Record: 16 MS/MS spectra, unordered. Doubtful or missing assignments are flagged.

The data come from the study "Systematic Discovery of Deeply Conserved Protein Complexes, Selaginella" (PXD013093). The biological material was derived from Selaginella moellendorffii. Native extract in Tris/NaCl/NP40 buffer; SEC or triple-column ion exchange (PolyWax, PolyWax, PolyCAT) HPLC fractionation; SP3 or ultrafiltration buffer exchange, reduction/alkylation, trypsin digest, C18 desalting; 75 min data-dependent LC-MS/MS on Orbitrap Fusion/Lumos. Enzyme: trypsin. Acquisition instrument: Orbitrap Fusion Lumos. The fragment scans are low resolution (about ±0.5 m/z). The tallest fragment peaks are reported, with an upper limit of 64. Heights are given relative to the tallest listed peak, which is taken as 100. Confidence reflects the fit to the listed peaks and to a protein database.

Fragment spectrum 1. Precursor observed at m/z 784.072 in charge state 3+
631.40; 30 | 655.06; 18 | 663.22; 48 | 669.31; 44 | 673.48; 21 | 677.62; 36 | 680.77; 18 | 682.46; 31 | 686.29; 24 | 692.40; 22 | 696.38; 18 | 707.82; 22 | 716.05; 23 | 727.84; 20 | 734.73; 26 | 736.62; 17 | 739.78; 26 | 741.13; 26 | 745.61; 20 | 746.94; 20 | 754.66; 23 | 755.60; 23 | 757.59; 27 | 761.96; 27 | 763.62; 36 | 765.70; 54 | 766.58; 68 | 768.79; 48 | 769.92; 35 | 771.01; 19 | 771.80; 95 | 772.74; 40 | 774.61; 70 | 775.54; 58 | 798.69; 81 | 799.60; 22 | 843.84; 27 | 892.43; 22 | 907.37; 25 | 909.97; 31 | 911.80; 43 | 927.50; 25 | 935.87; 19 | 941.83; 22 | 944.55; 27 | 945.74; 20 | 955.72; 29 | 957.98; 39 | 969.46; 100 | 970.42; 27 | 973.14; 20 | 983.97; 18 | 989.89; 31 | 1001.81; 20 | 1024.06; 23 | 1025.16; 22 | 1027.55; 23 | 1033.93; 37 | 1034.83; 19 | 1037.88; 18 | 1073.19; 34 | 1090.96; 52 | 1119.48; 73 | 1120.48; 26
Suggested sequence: LGNEDELILLEEAIPYHPER - 0.40
Peaks accounted for:
969.46	y16++
798.69	y6
1119.48	y19++
1090.96	y18++
911.80	y7 or y15++
1033.93	y17++
677.62	y11++
907.37	b16++
799.60	y6 iso1

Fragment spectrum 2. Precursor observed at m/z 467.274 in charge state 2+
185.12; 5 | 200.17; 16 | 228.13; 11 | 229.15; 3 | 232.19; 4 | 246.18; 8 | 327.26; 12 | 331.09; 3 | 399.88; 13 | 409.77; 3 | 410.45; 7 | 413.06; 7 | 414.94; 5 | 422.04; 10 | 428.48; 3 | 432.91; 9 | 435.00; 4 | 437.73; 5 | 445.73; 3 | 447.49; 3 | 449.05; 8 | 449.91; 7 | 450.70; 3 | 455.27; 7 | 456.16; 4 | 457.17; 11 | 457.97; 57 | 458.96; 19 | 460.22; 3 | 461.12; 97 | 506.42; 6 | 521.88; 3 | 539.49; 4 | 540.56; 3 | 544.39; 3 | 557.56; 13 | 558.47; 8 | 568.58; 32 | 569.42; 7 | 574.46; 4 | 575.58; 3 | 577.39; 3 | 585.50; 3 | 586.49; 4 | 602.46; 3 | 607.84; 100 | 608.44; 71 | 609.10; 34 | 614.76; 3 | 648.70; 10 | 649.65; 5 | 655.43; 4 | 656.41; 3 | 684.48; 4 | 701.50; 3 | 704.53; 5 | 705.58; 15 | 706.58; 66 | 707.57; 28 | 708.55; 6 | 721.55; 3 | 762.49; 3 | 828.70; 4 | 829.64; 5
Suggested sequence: NLVTYPVK - 0.35
Peaks accounted for:
706.58	y6
457.97	precursor-H2O++
707.57	y6 iso1
200.17	a2
327.26	b3
228.13	b2
246.18	y2
506.42	y4

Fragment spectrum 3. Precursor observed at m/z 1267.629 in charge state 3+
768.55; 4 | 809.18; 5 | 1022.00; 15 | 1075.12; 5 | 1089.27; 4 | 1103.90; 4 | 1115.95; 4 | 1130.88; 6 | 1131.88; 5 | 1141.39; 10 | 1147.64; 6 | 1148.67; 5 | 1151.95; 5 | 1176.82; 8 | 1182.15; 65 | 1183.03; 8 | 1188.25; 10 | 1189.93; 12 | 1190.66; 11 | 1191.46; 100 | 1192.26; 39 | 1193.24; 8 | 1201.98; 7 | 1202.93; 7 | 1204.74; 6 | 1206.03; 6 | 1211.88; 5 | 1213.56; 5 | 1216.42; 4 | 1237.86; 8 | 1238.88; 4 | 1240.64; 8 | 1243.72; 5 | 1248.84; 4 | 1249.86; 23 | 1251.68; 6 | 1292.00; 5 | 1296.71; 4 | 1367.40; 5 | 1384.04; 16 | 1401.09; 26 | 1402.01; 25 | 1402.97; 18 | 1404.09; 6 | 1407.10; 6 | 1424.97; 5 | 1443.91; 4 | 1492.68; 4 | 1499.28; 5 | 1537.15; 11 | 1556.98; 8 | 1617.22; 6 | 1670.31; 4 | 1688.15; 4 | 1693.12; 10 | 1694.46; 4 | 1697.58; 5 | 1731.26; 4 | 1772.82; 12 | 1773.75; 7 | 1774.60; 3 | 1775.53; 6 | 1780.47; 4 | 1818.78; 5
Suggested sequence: unidentified

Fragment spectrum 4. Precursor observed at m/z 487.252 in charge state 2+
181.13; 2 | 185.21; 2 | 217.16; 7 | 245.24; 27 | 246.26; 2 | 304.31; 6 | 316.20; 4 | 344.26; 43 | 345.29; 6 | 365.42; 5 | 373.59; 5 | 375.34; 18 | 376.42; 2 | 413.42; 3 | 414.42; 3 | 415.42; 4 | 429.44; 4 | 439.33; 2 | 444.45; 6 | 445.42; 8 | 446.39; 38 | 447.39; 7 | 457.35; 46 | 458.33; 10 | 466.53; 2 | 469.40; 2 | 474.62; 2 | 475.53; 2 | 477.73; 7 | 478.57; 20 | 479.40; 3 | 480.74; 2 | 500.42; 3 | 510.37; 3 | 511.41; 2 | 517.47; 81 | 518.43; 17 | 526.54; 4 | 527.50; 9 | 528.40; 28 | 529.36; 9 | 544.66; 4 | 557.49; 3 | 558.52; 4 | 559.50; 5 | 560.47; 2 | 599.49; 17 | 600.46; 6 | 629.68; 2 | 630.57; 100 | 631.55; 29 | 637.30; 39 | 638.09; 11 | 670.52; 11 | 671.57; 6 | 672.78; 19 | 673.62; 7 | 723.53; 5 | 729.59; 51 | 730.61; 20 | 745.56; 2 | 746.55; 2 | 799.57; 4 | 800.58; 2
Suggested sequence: DEVIAAAER - 0.99
Modifications: none; Calculated monoisotopic mass: 972.4876 Da
Peaks accounted for:
630.57	y6
517.47	y5
729.59	y7
457.35	b4
344.26	b3
446.39	y4
631.55	y6 iso1
528.40	b5
245.24	b2
730.61	y7 iso1
478.57	precursor-H2O++
375.34	y3
518.43	y5 iso1
599.49	b6
670.52	b7
458.33	b4 iso1
529.36	b5 iso1
217.16	a2
447.39	y4 iso1
304.31	y2
671.57	b7 iso1
600.46	b6 iso1
316.20	a3
799.57	b8
510.37	b5-H2O
376.42	y3 iso1
800.58	b8 iso1
439.33	b4-H2O

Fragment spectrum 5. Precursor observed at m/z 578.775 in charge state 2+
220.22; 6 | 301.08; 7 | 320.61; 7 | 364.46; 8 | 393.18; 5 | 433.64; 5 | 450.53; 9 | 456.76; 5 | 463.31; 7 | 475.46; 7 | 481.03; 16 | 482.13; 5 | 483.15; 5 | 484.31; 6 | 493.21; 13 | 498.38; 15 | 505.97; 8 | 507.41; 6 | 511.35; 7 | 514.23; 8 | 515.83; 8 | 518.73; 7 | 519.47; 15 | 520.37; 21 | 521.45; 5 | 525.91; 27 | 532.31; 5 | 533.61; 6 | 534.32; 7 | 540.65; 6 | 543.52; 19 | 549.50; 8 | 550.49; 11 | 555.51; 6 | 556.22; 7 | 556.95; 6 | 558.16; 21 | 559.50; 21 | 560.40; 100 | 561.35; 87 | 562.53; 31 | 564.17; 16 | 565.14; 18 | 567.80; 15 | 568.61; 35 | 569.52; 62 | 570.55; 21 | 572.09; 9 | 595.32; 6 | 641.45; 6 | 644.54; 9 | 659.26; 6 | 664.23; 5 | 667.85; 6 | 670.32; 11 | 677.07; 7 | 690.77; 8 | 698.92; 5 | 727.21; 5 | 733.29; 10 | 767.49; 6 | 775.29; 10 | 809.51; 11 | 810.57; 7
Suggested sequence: unidentified

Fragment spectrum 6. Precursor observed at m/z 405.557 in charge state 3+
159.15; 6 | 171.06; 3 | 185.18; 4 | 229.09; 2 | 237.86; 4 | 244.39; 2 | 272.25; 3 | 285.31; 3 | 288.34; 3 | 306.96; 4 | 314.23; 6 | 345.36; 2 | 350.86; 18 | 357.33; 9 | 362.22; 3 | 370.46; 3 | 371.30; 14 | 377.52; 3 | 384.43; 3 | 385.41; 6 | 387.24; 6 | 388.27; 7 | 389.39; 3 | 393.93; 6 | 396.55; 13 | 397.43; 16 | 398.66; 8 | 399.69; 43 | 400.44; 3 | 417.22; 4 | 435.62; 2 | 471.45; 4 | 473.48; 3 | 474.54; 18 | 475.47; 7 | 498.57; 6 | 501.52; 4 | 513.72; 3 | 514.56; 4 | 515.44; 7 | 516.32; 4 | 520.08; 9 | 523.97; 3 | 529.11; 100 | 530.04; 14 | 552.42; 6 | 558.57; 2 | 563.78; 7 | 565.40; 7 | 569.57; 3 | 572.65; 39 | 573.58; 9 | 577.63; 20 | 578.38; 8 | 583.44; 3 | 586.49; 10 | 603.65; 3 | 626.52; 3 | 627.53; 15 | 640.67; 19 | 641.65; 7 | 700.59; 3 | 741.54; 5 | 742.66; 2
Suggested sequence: ASDKLPEWLR - 0.75
Peaks accounted for:
529.11	y8++
399.69	precursor-H2O+++
572.65	y9++
350.86	y5++
371.30	b7++
288.34	y2

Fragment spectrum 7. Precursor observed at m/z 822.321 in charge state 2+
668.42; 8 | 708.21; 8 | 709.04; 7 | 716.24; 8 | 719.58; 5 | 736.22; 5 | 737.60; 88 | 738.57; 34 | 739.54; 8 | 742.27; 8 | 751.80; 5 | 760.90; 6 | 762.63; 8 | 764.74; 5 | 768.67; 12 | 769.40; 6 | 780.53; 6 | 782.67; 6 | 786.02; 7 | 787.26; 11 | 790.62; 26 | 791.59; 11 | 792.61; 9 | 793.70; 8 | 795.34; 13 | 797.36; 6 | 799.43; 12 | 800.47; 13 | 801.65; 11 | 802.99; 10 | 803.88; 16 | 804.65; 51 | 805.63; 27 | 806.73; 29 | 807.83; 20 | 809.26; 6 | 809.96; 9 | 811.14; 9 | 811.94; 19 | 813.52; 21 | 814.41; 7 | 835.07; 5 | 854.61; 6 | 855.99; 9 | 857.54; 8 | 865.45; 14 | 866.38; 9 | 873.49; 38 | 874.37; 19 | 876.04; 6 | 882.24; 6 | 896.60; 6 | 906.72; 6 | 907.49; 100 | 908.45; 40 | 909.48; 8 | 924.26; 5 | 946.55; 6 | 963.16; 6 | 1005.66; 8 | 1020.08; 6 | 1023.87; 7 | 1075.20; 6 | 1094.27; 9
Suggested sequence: not identified

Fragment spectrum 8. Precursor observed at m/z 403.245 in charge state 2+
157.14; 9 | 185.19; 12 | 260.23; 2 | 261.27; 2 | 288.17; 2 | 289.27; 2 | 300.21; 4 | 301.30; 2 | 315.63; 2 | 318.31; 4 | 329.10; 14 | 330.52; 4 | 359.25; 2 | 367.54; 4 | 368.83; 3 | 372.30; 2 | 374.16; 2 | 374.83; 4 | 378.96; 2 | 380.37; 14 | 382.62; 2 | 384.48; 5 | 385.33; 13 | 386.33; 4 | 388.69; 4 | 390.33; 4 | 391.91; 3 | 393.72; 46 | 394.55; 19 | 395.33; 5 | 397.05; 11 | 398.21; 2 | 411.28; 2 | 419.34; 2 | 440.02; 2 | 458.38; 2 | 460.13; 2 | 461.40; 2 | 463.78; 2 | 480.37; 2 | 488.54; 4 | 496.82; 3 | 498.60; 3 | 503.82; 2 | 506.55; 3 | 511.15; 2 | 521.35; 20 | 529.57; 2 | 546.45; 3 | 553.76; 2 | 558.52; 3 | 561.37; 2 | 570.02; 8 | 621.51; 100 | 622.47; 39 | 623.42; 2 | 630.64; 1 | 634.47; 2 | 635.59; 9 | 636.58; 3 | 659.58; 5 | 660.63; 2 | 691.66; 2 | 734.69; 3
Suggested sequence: ALDFVLK - 0.85
Modifications: none; Calculated monoisotopic mass: 804.4745 Da
Peaks accounted for:
621.51	y5
622.47	y5 iso1
185.19	b2
157.14	a2
659.58	b6
300.21	b3
506.55	y4
546.45	b5
660.63	b6 iso1

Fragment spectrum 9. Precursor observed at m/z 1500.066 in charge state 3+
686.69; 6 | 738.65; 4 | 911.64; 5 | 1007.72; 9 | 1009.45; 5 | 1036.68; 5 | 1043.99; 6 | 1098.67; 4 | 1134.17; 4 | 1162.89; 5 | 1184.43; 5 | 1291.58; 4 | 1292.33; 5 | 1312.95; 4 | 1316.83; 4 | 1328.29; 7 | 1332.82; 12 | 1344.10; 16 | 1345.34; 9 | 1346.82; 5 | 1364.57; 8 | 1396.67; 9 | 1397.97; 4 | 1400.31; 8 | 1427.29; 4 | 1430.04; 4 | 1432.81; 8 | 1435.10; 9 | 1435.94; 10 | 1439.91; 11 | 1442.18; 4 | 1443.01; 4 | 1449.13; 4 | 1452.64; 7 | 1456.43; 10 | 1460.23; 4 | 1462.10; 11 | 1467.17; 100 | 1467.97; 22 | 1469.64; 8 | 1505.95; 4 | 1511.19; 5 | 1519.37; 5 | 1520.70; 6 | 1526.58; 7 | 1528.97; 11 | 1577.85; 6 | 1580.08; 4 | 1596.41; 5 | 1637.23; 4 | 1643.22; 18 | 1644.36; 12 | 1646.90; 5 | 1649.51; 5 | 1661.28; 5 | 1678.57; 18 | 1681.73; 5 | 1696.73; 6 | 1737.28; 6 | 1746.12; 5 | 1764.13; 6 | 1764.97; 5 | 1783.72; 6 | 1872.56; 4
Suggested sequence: not identified

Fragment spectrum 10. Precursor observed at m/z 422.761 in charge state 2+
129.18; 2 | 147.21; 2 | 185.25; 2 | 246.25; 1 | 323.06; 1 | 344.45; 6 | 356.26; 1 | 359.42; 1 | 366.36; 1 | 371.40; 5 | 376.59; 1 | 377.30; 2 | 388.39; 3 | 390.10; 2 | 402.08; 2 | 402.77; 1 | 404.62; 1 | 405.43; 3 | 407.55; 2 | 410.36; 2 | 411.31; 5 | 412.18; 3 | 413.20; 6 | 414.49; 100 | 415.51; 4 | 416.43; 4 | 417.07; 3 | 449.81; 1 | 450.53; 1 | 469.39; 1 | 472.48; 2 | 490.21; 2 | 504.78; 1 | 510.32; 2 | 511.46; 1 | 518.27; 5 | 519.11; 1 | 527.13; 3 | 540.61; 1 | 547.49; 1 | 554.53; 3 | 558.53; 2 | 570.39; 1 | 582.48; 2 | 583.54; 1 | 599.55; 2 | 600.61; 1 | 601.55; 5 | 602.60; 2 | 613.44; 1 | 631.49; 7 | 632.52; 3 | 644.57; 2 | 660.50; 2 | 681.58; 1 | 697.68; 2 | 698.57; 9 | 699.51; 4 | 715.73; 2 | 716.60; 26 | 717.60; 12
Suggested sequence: KDEILVK - 0.95
Modifications: none; Calculated monoisotopic mass: 843.5066 Da
Peaks accounted for:
716.60	y6
717.60	y6 iso1
698.57	b6
601.55	y5
582.48	b5-NH3
599.55	b5
472.48	y4
602.60	y5 iso1

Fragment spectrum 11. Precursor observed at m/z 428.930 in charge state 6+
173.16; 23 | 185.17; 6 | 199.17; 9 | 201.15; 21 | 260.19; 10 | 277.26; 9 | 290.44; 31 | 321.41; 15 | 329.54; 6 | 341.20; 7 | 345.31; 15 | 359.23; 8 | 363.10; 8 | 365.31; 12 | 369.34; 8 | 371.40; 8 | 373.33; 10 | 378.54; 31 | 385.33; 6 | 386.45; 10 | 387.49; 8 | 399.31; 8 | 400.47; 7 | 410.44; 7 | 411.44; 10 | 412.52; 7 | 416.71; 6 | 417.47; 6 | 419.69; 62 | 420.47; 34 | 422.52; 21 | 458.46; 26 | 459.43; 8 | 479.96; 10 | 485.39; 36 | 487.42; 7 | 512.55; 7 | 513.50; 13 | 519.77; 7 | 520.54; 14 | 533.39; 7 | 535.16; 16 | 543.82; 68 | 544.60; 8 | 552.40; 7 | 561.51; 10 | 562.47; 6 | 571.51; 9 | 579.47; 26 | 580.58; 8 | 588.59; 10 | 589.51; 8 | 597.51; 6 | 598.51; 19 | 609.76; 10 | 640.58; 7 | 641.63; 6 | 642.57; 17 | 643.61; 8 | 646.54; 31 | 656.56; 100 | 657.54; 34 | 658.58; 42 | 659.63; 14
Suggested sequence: unassigned

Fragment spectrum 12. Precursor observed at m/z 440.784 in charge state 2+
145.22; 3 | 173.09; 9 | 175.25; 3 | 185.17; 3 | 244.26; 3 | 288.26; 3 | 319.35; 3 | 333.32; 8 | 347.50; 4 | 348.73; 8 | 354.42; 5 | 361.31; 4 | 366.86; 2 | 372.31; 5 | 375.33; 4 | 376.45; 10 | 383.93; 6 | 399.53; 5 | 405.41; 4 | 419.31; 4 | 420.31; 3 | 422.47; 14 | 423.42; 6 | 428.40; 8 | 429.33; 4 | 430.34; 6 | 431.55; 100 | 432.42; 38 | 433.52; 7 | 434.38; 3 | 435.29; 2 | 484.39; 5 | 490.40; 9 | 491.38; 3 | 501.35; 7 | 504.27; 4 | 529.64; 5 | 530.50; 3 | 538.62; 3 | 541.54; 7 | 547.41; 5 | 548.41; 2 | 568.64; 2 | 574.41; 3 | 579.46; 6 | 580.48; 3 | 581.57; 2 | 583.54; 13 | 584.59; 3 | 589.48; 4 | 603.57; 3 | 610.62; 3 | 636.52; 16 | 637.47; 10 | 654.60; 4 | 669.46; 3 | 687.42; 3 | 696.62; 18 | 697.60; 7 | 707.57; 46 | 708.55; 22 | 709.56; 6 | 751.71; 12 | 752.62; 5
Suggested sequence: ALIVHSLK - 0.55
Peaks accounted for:
431.55	precursor-H2O++
696.62	y6
583.54	y5
348.73	y6++
697.60	y6 iso1
484.39	y4
584.59	y5 iso1
185.17	b2

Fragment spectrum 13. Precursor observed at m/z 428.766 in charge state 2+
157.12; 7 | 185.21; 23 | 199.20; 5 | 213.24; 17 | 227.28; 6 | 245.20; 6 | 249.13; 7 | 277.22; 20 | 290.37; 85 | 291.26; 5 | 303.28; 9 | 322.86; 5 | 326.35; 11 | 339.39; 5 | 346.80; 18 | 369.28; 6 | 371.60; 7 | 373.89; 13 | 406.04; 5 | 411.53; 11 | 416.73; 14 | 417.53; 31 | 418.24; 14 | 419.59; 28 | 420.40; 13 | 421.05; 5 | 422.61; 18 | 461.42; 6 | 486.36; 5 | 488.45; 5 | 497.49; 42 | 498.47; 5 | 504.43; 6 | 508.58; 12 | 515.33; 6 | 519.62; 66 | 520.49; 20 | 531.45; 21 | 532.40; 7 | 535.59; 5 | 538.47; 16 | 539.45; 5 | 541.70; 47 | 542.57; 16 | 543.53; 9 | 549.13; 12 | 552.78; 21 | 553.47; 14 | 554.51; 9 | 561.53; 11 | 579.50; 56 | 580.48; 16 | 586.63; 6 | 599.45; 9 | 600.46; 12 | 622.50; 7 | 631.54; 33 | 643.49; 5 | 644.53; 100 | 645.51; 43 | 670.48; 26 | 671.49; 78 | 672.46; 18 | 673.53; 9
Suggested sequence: unassigned

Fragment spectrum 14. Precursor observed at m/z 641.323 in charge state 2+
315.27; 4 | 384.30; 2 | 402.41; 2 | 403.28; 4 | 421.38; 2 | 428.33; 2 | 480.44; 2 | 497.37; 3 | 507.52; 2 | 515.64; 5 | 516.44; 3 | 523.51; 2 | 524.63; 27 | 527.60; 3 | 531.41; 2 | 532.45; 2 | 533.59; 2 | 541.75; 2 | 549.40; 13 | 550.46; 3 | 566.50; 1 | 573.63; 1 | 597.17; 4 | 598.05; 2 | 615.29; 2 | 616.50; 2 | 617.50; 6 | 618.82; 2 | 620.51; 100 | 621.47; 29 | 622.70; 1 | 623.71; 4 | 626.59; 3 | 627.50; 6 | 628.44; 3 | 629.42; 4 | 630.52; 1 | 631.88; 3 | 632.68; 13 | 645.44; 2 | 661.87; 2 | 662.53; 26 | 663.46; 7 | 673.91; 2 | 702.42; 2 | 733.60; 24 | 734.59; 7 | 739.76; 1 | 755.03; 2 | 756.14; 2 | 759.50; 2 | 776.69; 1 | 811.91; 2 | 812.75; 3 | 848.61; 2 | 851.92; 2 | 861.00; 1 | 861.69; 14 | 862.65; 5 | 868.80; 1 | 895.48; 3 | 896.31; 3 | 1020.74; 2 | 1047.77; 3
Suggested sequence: FSWQIPNFSR - 0.90
Modifications: none; Calculated monoisotopic mass: 1280.6302 Da
Peaks accounted for:
620.51	y5
621.47	y5 iso1
524.63	y8++
662.53	b5
733.60	y6
861.69	y7
632.68	precursor-H2O++
549.40	b4
663.46	b5 iso1
734.59	y6 iso1
862.65	y7 iso1
403.28	b3-H2O
550.46	b4 iso1
1047.77	y8
531.41	b4-H2O
1020.74	b8
645.44	b5-NH3

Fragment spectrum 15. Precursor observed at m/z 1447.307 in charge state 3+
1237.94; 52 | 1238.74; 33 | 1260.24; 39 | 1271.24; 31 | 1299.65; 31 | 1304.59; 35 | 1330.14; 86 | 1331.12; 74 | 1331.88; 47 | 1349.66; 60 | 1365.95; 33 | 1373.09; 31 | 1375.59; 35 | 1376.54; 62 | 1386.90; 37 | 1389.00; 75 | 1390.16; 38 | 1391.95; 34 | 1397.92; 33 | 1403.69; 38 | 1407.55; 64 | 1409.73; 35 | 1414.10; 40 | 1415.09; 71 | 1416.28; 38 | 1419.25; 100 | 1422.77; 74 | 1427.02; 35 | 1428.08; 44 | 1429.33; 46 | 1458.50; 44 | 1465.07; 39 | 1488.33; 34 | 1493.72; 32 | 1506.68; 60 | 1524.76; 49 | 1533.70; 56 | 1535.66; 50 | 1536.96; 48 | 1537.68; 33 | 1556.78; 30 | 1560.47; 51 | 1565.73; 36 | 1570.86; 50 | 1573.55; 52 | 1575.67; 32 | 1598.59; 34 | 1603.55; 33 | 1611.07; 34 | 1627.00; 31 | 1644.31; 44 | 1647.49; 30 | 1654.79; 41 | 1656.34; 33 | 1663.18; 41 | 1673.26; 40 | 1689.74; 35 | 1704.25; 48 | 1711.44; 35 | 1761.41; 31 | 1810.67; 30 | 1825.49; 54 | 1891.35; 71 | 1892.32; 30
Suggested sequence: no reliable match

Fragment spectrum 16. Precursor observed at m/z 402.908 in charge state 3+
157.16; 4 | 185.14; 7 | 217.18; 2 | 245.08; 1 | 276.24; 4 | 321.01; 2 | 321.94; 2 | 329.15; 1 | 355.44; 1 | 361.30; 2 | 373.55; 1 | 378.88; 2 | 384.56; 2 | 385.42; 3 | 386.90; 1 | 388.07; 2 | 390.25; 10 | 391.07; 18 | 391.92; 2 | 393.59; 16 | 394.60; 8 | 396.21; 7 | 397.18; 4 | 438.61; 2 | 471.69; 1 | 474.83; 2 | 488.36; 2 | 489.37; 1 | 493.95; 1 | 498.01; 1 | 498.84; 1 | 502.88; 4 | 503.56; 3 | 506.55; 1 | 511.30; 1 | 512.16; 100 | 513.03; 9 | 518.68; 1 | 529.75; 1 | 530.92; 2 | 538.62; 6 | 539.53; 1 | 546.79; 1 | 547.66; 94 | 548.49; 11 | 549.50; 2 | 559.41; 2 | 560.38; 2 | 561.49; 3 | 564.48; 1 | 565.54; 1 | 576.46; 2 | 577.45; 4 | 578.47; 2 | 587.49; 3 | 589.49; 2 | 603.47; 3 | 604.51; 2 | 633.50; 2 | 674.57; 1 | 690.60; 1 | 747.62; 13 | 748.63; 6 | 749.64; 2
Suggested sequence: IAFKPTSTITK - 0.85
Modifications: none; Calculated monoisotopic mass: 1205.7020 Da
Peaks accounted for:
512.16	y9++
547.66	y10++
747.62	y7
185.14	b2
748.63	y7 iso1
157.16	a2
438.61	y8++